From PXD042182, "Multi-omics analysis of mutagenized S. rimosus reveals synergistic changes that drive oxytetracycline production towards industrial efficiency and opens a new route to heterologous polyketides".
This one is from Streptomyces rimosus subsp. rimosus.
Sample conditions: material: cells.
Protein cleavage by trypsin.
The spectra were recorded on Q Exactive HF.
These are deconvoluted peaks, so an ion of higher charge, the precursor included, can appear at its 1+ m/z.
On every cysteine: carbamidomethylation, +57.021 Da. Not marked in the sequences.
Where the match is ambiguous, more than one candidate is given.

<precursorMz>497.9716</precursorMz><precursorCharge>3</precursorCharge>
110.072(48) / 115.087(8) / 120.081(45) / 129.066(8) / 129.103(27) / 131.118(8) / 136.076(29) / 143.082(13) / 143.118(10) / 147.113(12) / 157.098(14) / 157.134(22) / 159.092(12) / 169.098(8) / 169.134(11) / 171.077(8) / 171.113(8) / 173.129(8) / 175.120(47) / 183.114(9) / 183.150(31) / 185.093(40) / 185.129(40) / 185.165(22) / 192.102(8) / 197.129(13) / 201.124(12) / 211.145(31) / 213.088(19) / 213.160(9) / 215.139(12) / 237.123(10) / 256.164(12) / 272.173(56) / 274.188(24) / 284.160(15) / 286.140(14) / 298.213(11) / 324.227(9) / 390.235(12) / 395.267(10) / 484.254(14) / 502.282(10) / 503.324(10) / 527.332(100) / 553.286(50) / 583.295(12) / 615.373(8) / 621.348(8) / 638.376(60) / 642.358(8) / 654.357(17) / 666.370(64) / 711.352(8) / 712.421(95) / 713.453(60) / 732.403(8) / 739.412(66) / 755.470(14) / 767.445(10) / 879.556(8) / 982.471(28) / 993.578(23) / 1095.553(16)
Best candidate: QRPGNIIPIIAATK
Probability correct: 0.99
Modifications: none | Elemental formula: C67H118N20O18 | Monoisotopic mass: 1490.8933 Da | Precursor mass error: -0.2 ppm | Explained intensity: 30% | Bond coverage: 7 of 13 | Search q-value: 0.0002 | Species: Streptomyces rimosus | Observed mass: 1490.893 Da | Stretches of unproven order: Q1-G4, P8-I9, A11-T13
Fragment matches:
  527.332 y10^2
  666.370 b6
  713.453 y7
  638.376 a6
  553.286 b5
  129.103 y1-18
  147.113 y1
  390.235 y4
  256.164 internal IAA
  298.213 internal IIA
  395.267 internal PIIA
  503.324 y5
  324.227 internal IIP